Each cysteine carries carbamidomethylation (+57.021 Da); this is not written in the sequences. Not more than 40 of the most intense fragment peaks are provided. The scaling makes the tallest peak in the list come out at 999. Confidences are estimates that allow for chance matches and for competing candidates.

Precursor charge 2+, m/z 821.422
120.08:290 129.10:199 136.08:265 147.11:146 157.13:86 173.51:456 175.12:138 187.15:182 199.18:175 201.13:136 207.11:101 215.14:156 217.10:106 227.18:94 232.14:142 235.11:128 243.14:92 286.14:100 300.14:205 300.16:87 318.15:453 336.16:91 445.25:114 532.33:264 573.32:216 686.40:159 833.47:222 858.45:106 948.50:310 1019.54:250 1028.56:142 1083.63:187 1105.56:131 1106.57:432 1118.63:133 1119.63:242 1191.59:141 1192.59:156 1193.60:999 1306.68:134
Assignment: FSTISSADFIQNVGR
How sure: confident
Other candidates: none close
Modified residues: none; Elemental formula: C72H112N20O24; Theoretical neutral mass: 1640.8158 Da; Intensity explained: 58%; Bond coverage: 12 of 14
Interpreted peaks:
120.08 → Imm-F
175.12 → y1
187.15 → int(TI-CO)
201.13 → int(IS)
207.11 → a2
215.14 → int(TI)
217.10 → b2-H2O
232.14 → y2
235.11 → b2
318.15 → b3-H2O
336.16 → b3
445.25 → y4
573.32 → y5
686.40 → y6
833.47 → y7
948.50 → y8
1019.54 → y9
1106.57 → y10
1193.60 → y11
1306.68 → y12

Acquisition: Sample organism: Saccharomyces cerevisiae. Sample details: method: nano C18 LC, Orbitrap Fusion DDA, label-free. Digested with trypsin. Fragmented by HCD.